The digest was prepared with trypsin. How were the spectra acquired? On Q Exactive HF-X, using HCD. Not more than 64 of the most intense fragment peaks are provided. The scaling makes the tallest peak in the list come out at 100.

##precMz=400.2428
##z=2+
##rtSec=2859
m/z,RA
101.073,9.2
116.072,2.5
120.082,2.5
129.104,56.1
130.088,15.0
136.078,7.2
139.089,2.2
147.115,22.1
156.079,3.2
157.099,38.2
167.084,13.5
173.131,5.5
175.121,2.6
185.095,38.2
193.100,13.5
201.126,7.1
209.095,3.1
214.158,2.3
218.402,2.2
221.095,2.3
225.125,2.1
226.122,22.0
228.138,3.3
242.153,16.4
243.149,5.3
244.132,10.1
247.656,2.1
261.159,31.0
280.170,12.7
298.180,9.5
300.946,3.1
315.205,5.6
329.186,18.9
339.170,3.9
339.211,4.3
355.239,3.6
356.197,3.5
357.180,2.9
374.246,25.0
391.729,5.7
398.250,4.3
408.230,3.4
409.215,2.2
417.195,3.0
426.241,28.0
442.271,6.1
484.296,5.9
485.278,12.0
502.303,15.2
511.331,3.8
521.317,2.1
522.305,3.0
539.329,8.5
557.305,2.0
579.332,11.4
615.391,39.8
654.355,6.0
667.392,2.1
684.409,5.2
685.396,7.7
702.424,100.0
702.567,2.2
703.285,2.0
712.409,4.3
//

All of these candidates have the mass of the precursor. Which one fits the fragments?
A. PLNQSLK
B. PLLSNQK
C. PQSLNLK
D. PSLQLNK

(D)
b and y ions that find a matching peak: 2 for A, 2 for B, 5 for C and 10 for D.

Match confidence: 0.99
Identified fragments: {"101.07": "immonium Q", "129.10": "y1-H2O", "130.09": "y1-NH3", "147.12": "y1", "157.10": "a2", "167.08": "b2-H2O", "173.13": "internal SL-CO", "185.10": "b2", "201.13": "internal SL", "214.16": "internal LQ-CO", "228.14": "internal LN", "242.15": "internal LQ", "243.15": "y2-H2O", "244.13": "y2-NH3", "261.16": "y2", "280.17": "b3-H2O", "298.18": "b3", "329.19": "internal SLQ", "355.24": "internal LQL", "356.20": "internal QLN", "374.25": "y3", "391.73": "precursor-NH3 2+", "408.23": "b4-H2O", "409.22": "b4-NH3", "426.24": "b4", "442.27": "internal SLQL", "484.30": "y4-H2O", "485.28": "y4-NH3", "502.30": "y4", "511.33": "a5", "521.32": "b5-H2O", "539.33": "b5", "615.39": "y5", "684.41": "y6-H2O", "685.40": "y6-NH3", "702.42": "y6"}